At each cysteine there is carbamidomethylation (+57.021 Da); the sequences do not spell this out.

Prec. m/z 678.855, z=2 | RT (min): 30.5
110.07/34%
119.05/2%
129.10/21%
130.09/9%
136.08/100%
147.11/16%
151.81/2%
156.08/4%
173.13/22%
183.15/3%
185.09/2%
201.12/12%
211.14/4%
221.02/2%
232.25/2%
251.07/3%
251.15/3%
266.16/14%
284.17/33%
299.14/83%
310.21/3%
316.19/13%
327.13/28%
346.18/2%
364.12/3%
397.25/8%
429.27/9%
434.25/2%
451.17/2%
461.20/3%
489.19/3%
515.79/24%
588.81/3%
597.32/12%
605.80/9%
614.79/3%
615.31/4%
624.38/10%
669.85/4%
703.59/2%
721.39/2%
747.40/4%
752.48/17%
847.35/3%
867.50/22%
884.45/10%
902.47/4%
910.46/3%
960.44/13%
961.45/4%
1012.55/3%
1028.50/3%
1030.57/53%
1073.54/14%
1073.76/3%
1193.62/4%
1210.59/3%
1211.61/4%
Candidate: YYYDKNIIHK
Reliability: 0.99
Formula: C65H93N15O17
Calculated monoisotopic mass: 1355.6874 Da
Intensity explained: 79%
Measured neutral mass: 1355.695 Da
Order not fixed by the main ion series: none
Annotation: immonium H 110.07, y1-H2O 129.10, y1-NH3 130.09, immonium Y 136.08, y1 147.11, internal IH 251.15, y2-H2O 266.16, y2 284.17, a2 299.14, b2 327.13, y3 397.25, y7++ 434.25, y8++ 515.79, y9-NH3++ 588.81, y9++ 597.32, b9++ 605.80, y5 624.38, parent-H2O++ 669.85, y6 752.48, b6 847.35, y7 867.50, b7 960.44, y8-H2O 1012.55, y8 1030.57, b8 1073.54, y9 1193.62, b9 1210.59

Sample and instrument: Sample origin: Homo sapiens. Sample conditions: strain: SUP-B15; material: cells; extract: HLA class I bound peptides (immunoprecipitation); method: Q Exactive. For these spectra the fragmentation method was HCD.